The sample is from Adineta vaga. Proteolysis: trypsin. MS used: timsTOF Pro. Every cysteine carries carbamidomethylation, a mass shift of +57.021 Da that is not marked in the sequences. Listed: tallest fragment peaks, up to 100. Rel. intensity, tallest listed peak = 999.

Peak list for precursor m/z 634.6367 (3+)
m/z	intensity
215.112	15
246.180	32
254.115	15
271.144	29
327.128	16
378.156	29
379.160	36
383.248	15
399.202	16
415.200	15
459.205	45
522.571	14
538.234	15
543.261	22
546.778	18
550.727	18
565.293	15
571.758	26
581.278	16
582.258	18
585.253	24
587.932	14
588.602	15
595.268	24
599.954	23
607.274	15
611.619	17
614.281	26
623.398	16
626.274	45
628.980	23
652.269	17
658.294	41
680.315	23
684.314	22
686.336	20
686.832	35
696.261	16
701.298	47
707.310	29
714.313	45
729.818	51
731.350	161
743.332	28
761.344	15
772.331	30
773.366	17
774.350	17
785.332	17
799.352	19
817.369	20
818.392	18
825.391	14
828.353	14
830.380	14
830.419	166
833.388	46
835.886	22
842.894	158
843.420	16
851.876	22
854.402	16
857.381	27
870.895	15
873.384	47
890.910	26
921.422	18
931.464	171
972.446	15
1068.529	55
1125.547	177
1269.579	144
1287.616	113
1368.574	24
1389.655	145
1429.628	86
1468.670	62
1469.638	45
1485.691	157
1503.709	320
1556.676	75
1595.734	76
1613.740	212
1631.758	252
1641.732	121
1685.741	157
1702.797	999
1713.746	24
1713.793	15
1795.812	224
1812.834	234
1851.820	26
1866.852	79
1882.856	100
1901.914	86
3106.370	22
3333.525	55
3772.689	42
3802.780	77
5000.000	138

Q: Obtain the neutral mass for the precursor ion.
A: Take the m/z, subtract 1.00728, multiply what remains by 3, and you get 1900.888 Da.

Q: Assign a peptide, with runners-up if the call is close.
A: AQAQNTYGHTVSTCHVK (confidence 0.99)

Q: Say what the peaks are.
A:
y2 246.180
b3-NH3 254.115
b3 271.144
NTY internal 379.160
b4 399.202
b6 614.281
b13++ 680.315
y12-H2O++ 686.336
y6-NH3 714.313
y6 731.350
y7 830.419
y15-H2O++ 842.894
y8 931.464
y9 1068.529
y10 1125.547
y12 1389.655
y13-H2O 1485.691
y13 1503.709
y14-H2O 1613.740
y14 1631.758
y15 1702.797
y16-H2O 1812.834